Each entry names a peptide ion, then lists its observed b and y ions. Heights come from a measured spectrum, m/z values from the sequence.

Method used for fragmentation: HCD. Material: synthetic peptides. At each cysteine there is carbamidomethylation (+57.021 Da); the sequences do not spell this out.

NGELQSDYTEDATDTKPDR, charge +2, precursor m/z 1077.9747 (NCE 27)
172.072	22	b2
175.119	31	y1
301.114	64	b3
387.199	100	y3
414.198	33	b4
515.294	11	y4
542.257	19	b5
616.341	92	y5
629.289	12	b6
731.368	21	y6
744.316	22	b7
832.416	23	y7
871.379	21	y15^2
903.453	61	y8
907.379	11	b8
927.921	55	y16^2
992.443	13	y17^2
1008.427	10	b9
1018.480	33	y9
1020.953	21	y18^2
1147.523	22	y10
1248.570	35	y11
1252.496	13	b11
1411.634	57	y12
1526.661	39	y13
1539.608	27	b14
1613.693	73	y14
1741.751	22	y15
1854.835	11	y16

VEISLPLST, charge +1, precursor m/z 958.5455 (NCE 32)
120.066	1	y1
207.098	9	y2
229.118	51	b2
320.182	5	y3
342.202	15	b3
417.234	100	y4
429.234	32	b4
530.318	9	y5
542.318	4	b5
617.350	1	y6
639.371	3	b6
730.435	1	y7
752.455	1	b7
839.487	1	b8

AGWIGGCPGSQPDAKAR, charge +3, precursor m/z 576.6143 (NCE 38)
129.066	5	b2
175.119	18	y1
246.156	5	y2
315.145	39	b3
329.188	7	y6^2
374.251	6	y3
445.288	49	y4
465.244	5	y9^2
513.770	53	y10^2
560.315	8	y5
593.785	5	y11^2
650.807	6	y13^2
657.368	100	y6
707.349	3	y14^2
785.426	13	y7
872.458	16	y8
929.480	24	y9
1026.533	78	y10
1300.606	1	y13

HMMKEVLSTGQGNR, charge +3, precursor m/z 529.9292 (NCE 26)
175.119	7	y1
269.107	14	b2
316.659	4	y6^2
346.183	14	y3
360.175	2	y7^2
378.680	22	b6^2
400.147	2	b3
435.222	36	b7^2
474.242	10	y4
478.738	7	b8^2
528.242	3	b4
530.773	3	y10^2
531.263	57	y5
621.802	3	b11^2
632.311	47	y6
657.285	4	b5
660.340	17	y12^2
719.343	100	y7
725.861	13	y13^2
756.353	11	b6
832.427	23	y8
869.437	9	b7
931.496	3	y9
1060.538	3	y10

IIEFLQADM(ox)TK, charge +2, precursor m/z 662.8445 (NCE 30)
147.113	4	y1
227.175	76	b2
248.160	5	y2
355.163	1	y6^2
356.218	40	b3
395.196	16	y3
411.705	5	y7^2
485.239	1	y8^2
503.286	20	b4
510.223	22	y4
581.260	47	y5
606.302	1	y10^2
616.370	3	b5
709.319	49	y6
822.403	51	y7
969.471	62	y8
1098.514	100	y9
1211.598	10	y10

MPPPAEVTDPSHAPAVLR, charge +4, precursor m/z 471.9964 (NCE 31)
175.119	16	y1
229.101	7	b2
278.184	33	y5^2
288.203	4	y2
313.703	2	y6^2
316.519	3	y9^3
326.153	4	b3
382.232	25	y7^2
387.271	9	y3
423.206	3	b4
425.748	9	y8^2
458.309	12	y4
474.275	52	y9^2
494.243	9	b5
520.611	2	y15^3
531.788	4	y10^2
552.962	10	y16^3
555.361	100	y5
582.312	7	y11^2
623.286	5	b6
626.398	34	y6
763.457	11	y7
780.412	2	y15^2
799.388	2	b16^2
850.489	5	y8
947.542	9	y9